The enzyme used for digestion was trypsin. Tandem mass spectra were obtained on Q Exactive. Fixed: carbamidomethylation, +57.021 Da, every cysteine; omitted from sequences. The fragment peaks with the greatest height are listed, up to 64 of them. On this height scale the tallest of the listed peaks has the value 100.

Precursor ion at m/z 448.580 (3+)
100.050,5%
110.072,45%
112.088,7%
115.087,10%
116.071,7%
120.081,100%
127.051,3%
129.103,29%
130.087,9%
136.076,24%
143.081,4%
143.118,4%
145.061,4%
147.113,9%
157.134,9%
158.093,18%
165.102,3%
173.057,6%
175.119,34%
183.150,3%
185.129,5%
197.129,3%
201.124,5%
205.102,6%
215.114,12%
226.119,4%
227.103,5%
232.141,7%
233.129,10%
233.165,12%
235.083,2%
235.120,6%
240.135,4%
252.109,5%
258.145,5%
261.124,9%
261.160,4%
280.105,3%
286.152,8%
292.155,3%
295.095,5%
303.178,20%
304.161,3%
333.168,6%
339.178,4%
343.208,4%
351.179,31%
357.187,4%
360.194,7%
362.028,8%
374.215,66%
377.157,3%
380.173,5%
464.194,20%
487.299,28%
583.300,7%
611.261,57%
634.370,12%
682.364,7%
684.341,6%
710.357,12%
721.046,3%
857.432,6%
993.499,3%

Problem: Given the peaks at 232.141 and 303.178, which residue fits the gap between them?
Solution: Between the peaks lies a gap of 71.037, matching alanine (A), for which the residue mass is 71.037.

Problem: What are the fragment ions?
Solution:
mz,ion
175.119,y1
232.141,y2
303.178,y3
374.215,y4
487.299,y5
634.370,y6
351.179,b3
710.357,b6
857.432,b7
158.093,y1-NH3
215.114,y2-NH3
286.152,y3-NH3
357.187,y4-NH3
333.168,b3-H2O
115.087,int(AA-CO)
143.081,int(AA)
157.134,int(IA-CO)
185.129,int(IA)
233.129,int(PY-CO)
233.165,int(FI-CO)
235.120,int(HP)
252.109,int(NH)
261.124,int(PY)
261.160,int(FI)
360.194,int(PYV)
110.072,immonium H
112.088,immonium R-NH3
120.081,immonium F
136.076,immonium Y

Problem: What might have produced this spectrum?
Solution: {"VNHPYVFIAAGR": "99%"}

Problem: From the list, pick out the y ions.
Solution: y1, y2, y3, y4, y5 and y6.

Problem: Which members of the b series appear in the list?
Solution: b3, b6 and b7.